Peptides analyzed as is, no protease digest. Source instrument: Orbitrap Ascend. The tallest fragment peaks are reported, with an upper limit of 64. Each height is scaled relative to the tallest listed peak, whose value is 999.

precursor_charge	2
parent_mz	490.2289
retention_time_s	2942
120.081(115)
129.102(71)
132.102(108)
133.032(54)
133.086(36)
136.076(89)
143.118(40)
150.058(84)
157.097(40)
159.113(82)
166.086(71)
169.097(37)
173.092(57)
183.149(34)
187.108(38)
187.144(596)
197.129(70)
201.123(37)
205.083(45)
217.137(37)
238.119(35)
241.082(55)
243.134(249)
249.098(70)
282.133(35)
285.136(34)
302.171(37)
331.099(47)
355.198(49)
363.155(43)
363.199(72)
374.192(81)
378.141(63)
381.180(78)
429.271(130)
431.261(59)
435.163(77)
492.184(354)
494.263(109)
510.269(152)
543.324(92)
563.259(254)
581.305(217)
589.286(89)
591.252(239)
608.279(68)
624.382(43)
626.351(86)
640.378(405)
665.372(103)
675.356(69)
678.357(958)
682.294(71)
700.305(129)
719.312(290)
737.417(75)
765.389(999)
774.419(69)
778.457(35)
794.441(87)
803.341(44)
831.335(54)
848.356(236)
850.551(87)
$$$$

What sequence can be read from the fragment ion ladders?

For precursor m/z 490.2289 and charge 2+: neutral mass 978.443 Da.

b fragments, read from the N-terminus, starting with one proton (1.007):
b2 249.098: +248.091 = a gap (could be M(+15.99) + T, in either order)
b3 378.141: +129.043 = E
b4 435.163: +57.022 = G
b5 492.184: +57.021 = G
b6 591.252: +99.068 = V
b7 719.312: +128.060 = Q
b8 848.356: +129.044 = E
The gap from the last b ion to the whole peptide (MH+, less water) is 113.08, which corresponds to L/I

Putting the steps together: <gap 248.091>EGGVQEL. This is not a full sequence. L stands for leucine or isoleucine, which have the same mass.

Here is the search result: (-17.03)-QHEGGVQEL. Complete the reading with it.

- (-17.03)-QH: calculated 248.091, observed 248.091
Total: 978.441 Da calculated, 978.443 Da from the precursor.

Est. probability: 99%
Ion assignments: [(132.102, "y1"), (243.134, "y2-H2O"), (249.098, "b2"), (378.141, "b3"), (435.163, "b4"), (492.184, "b5"), (563.259, "a6"), (591.252, "b6"), (719.312, "b7"), (831.335, "b8-NH3"), (848.356, "b8")]